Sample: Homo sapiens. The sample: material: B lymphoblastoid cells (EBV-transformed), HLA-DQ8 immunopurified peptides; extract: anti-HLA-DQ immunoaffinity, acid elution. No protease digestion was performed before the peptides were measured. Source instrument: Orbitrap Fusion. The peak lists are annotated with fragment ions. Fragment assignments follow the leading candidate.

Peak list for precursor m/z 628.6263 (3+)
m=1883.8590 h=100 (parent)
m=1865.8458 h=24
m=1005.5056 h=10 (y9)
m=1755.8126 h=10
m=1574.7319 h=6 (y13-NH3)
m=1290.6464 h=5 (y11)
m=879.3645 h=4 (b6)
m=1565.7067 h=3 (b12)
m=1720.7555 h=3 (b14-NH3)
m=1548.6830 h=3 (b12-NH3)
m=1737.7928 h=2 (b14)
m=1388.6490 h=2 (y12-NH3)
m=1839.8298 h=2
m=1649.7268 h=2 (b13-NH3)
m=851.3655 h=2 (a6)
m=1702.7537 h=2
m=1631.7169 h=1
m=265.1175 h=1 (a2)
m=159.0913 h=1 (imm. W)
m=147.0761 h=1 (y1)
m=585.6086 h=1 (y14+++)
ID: EYWDRETRSARDTAQ
Probability: 0.90
Calculated monoisotopic mass: 1882.8558 Da | Precursor mass error: +0.7 ppm | Intensity explained: 79% | Backbone bonds with an ion: 5 of 14 | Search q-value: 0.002 | Source protein: HLA class I histocompatibility antigen, alpha chain E (HLA-E, P13747) | Location: 79-93 | Taxon: Homo sapiens | Neutral mass: 1882.857 Da | Residues whose order the peaks leave open: Y2-D4, R5-E6, T7-D12, T13-A14